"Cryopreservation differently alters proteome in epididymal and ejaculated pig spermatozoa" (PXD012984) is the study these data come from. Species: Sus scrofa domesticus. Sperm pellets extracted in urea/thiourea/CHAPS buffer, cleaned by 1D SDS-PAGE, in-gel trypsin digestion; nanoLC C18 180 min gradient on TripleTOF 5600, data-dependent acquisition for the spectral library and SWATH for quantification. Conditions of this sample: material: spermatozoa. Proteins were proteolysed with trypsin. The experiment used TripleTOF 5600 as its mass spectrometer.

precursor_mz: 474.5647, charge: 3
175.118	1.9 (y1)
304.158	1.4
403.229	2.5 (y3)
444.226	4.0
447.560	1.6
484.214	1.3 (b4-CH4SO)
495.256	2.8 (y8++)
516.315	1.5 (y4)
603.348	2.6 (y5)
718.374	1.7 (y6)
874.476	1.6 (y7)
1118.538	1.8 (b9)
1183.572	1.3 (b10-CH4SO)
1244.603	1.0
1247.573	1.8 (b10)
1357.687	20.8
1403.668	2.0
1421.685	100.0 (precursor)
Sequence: M[Oxidation]REDRDSLVER
Certainty: 90%
Error: -0.4 ppm
Intensity explained: 80%
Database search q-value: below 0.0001
Precursor neutral mass: 1420.672 Da
Order taken from the database: M1-E3